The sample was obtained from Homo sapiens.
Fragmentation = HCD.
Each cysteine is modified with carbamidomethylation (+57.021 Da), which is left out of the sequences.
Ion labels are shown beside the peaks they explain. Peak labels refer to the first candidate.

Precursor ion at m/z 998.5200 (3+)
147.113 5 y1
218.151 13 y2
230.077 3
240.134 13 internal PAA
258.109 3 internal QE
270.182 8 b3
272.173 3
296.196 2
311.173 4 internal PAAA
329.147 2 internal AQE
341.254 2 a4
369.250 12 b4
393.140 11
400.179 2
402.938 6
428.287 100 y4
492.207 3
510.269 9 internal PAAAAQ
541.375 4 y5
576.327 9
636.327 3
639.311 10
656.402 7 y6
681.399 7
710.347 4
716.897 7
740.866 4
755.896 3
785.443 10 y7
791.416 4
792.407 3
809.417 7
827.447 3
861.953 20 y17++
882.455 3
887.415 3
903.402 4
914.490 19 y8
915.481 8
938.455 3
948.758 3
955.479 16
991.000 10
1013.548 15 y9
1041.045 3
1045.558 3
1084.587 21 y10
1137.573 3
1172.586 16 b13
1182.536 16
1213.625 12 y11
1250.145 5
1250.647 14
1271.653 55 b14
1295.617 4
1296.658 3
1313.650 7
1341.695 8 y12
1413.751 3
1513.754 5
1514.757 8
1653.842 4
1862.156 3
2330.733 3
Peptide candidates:
1. VGLVPM(+15.99)GGVMSGAVPAAAAQEAVEEDIPIAK	fair
2. VGLVPMGGVM(+15.99)SGAVPAAAAQEAVEEDIPIAK	speculative
From protein: Large ribosomal subunit protein bL12m (MRPL12, P52815); Neutral mass: 2992.538 Da